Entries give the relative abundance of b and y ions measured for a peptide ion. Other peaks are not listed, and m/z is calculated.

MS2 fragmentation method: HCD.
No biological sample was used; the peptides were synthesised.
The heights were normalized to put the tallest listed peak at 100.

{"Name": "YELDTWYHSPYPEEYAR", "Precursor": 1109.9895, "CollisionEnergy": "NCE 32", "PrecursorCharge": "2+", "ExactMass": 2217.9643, "mass_to_charge": [1024.473,1111.505,1248.564,1411.628,764.357,293.113,409.219,538.262,175.119,1108.473,1195.505,521.224,927.421,849.881,622.272,1597.707,808.351,624.786,963.936,841.362,406.197,246.156,971.415,706.318,907.394,1698.755,799.357,1455.622,667.305,1813.782,1681.717,1028.458,556.256,1292.558,1810.760], "int": [100,83,63,38,36,32,16,16,14,14,13,11,11,10,9,8,7,7,7,5,5,5,4,3,3,3,3,3,3,2,2,1,1,1,1], "annotation": ["y8","y9","y10","y11","y6","b2","y3","y4","y1","b8","b9","b4","y7","y13++","b5","y12","b6","y10++","y15++","b13++","b3","y2","b7","y11++","y14++","y13","y12++","b11","y5","y14","b13","y16++","y9++","b10","b14"]}

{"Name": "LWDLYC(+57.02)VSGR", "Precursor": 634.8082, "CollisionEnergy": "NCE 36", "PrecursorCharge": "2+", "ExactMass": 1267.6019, "mass_to_charge": [969.446,741.335,854.419,578.266,578.271,415.198,300.171,1155.525,418.241,319.172,175.119,232.140,528.282], "int": [100,49,40,33,33,29,16,9,9,9,8,4,1], "annotation": ["y8","y6","y7","y9++","y5","b3","b2","y9","y4","y3","y1","y2","b4"]}

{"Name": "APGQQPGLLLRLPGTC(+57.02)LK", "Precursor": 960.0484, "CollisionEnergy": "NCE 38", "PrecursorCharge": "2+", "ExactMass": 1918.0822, "mass_to_charge": [1437.861,354.177,675.349,169.097,226.119,147.113,1170.703,1057.619,482.236,1340.808,1565.920,944.535,788.433,260.197,1751.000,719.434,420.228], "int": [100,27,26,17,14,11,11,11,10,9,9,9,8,8,7,6,6], "annotation": ["y13","b4","y6","b2","b3","y1","y10","y9","b5","y12","y14","y8","y7","y2","y16","y13++","y3"]}

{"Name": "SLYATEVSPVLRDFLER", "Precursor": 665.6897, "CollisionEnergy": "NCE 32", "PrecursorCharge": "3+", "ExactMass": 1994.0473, "mass_to_charge": [780.923,816.441,897.973,665.878,730.399,201.123,616.343,564.314,364.187,175.119,572.827,435.224,679.341,536.271,474.767,304.162,1144.647], "int": [100,91,81,58,37,29,27,18,17,12,9,4,2,1,1,1,1], "annotation": ["y13++","y14++","y15++","y11++","y12++","b2","y10++","y4","b3","y1","y9++","b4","y5","b5","y7++","y2","y9"]}

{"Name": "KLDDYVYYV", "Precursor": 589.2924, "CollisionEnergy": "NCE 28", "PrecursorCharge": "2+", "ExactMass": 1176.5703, "mass_to_charge": [897.435,734.372,281.150,1060.499,118.086,635.304,472.240,444.213,357.213,367.690], "int": [100,51,48,27,23,11,5,3,2,1], "annotation": ["b7","b6","y2","b8","y1","b5","b4","y3","b3","b6++"]}

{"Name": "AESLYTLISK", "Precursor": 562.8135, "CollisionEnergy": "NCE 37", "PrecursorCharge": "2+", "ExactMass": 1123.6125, "mass_to_charge": [201.087,724.424,234.145,347.229,561.361,924.540,288.119,460.313,147.113,837.508,362.716,1053.583,401.203], "int": [100,69,65,43,42,37,32,29,13,13,2,1,1], "annotation": ["b2","y6","y2","y3","y5","y8","b3","y4","y1","y7","y6++","y9","b4"]}

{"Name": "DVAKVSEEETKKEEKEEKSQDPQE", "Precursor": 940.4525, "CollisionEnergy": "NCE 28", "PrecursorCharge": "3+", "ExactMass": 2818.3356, "mass_to_charge": [373.172,1224.093,1154.027,1203.561,513.303,215.103,1059.034,866.423,1166.579,865.944,802.376,488.199,801.896,672.854,286.140,414.235,930.465,1045.990,1303.127,737.375,994.987,276.119,831.384,916.947,1089.469,1267.609,1110.511,960.427,703.289,1216.606,858.420,981.469], "int": [100,70,44,33,22,13,13,12,11,9,9,8,8,8,8,8,7,7,7,7,6,6,6,6,6,5,5,4,4,4,3,3], "annotation": ["y3","b21++","y19++","y20++","b5","b2","b18++","y14++","b20++","b15++","y13++","y4","b14++","b12++","b3","b4","b16++","y17++","y22++","b13++","b17++","y2","y7","y15++","y9","y21++","y18++","y8","y6","b11","b8","y16++"]}

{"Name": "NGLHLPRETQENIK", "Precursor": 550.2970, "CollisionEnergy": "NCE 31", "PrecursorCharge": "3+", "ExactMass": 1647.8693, "mass_to_charge": [682.868,557.796,614.338,695.347,172.072,147.113,638.326,285.156,767.920,422.215,739.410,1114.585,535.299,260.197,751.889,573.804,374.240,509.270,732.389,503.282,509.775,1389.687,861.431,631.341,459.251], "int": [100,54,52,30,27,23,18,15,12,10,9,9,9,5,5,5,4,2,2,2,1,1,1,1,1], "annotation": ["y11++","y9++","y10++","b12++","b2","y1","b11++","b3","y13++","b4","y12++","y9","b5","y2","b13++","b10++","y3","y8++","y6","y4","b9++","b12","y7","y5","b8++"]}